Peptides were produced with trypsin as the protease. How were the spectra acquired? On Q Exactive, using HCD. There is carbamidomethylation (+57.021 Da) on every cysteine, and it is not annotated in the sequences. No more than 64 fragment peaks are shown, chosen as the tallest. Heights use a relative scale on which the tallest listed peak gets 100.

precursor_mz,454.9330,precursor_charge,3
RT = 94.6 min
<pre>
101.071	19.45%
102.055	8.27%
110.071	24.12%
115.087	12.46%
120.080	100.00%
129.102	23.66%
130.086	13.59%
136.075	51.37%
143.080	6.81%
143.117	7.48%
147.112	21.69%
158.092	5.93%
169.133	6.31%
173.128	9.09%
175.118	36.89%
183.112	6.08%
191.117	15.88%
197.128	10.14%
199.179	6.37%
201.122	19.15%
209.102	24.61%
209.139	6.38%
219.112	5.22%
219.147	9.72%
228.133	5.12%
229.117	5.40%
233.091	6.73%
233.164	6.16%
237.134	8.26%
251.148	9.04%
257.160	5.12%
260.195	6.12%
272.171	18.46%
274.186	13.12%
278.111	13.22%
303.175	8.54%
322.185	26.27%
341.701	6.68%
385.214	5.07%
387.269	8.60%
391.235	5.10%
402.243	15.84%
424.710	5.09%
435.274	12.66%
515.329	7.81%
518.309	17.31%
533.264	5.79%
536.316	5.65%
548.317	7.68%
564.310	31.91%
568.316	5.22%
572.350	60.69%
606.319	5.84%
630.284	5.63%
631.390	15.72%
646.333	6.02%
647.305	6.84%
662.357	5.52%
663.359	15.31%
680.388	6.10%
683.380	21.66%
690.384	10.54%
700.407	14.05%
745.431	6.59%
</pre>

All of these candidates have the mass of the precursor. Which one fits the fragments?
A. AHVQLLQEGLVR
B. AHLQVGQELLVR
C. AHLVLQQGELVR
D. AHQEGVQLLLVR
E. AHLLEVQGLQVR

E

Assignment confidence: very strong
Identified fragments: immonium Q 101.071, immonium E 102.055, immonium H 110.071, y1-17 158.092, y1 175.118, b2 209.102, y2-17 257.160, y2 274.186, b3 322.185, y3-17 385.214, y3 402.243, b4 435.274, y4 515.329, a5 536.316, b5 564.310, y5 572.350, y6-17 683.380, y6 700.407